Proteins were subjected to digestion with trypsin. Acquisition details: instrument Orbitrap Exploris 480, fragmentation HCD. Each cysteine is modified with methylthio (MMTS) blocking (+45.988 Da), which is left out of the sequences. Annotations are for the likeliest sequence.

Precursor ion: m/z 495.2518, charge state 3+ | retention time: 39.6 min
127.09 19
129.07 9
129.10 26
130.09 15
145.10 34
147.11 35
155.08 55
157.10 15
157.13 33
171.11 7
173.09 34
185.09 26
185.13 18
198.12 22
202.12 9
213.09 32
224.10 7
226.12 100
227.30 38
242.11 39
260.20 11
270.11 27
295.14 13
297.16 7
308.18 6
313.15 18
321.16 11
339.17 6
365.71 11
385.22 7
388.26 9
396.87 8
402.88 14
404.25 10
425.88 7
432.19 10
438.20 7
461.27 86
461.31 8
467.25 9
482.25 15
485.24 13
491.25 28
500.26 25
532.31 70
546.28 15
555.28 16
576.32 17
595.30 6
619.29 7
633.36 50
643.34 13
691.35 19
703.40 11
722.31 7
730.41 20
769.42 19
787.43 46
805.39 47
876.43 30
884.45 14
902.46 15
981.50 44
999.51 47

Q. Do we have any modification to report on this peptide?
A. None.

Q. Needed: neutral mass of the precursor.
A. In daltons, 1482.734, from (m/z − 1.00728) × 3.

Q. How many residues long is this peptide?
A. 16 residues.

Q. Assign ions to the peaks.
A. int. PQ at 226.12; y5 at 461.27; y6 at 532.31; b2-H2O at 155.08; y7 at 633.36; y11 at 999.51; y9 at 787.43; y11-H2O at 981.50; b3-H2O at 242.11; y1 at 147.11; b2 at 173.09; a2 at 145.10; int. PD at 213.09; y11-H2O^2 at 491.25; int. PDG at 270.11; int. SP at 185.09; y1-H2O at 129.10; y11^2 at 500.26; int. PQ-CO at 198.12; y8 at 730.41; y9-H2O at 769.42; int. SPQ at 313.15; y12-H2O^2 at 555.28; int. SP-CO at 157.10; y1-NH3 at 130.09; y10 at 902.46; y10-H2O at 884.45; b5 at 485.24; int. SPQ-H2O at 295.14; y8^2 at 365.71; y2 at 260.20; y4 at 404.25; int. AG at 129.07; int. PQPD at 438.20; y9-H2O^2 at 385.22; b4-H2O at 339.17; y7-H2O^2 at 308.18

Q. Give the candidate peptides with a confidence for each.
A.
- ATSPQPDGPTAGGSLK (0.99)

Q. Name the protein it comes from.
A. Dynamin-2A (DRP2A, Q9SE83), residues 531 to 546 (not unique: other genes encoding it, 3).

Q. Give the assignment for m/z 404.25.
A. At m/z 404.25: y4, corresponding to the last 4 residues (GSLK), charge 1+.